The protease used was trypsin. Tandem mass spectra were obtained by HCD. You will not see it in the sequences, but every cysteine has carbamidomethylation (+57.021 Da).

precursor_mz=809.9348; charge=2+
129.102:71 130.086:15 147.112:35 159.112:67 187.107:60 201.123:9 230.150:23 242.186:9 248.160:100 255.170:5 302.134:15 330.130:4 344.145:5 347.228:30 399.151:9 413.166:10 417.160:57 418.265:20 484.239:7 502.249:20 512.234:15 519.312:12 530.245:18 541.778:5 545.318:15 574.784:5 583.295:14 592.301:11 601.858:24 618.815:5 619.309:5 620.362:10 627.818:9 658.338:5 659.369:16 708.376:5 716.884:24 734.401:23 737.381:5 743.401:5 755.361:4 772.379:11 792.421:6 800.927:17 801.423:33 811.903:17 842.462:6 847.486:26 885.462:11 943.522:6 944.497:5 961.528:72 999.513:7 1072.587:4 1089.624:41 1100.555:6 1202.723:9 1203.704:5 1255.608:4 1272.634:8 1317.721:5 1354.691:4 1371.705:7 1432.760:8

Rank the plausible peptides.
SVDDLKNLNTTAVTK - 99%

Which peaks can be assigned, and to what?
y1 at 147.112; y2 at 248.160; y3 at 347.228; y4 at 418.265; y5 at 519.312; y6 at 620.362; y7 at 734.401; y8 at 847.486; y9 at 961.528; y10 at 1089.624; y10 2+ at 545.318; y11 2+ at 601.858; y12 2+ at 659.369; y13 at 1432.760; y13 2+ at 716.884; b2 at 187.107; b3 at 302.134; b4 at 417.160; b5 at 530.245; b6 at 658.338; b7 at 772.379; b8 at 885.462; b9 at 999.513; b10 at 1100.555; b12 at 1272.634; b13 at 1371.705; y1-H2O at 129.102; y1-NH3 at 130.086; y2-H2O at 230.150; y9-H2O at 943.522; y9-NH3 at 944.497; y10-NH3 at 1072.587; y13-NH3 2+ at 708.376; b4-H2O at 399.151; b5-H2O at 512.234; b7-NH3 at 755.361; b10-H2O 2+ at 541.778; b11-H2O 2+ at 592.301; b12-NH3 at 1255.608; b12-H2O 2+ at 627.818; b13-NH3 at 1354.691; a2 at 159.112; a5 at 502.249; parent-H2O 2+ at 800.927; parent-NH3 2+ at 801.423; internal-VT at 201.123; internal-LK at 242.186; internal-VDD at 330.130; internal-DDL at 344.145

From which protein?
Cytochrome P450 2C8 (CYP2C8, P10632), residues 460 to 474.

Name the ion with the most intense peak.
m/z: 248.160 | Ion: y2 | Description: the last 2 residues (TK), charge 1+

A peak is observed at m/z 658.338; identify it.
mz=658.338; ion=b6; description=the first 6 residues (SVDDLK), charge 1+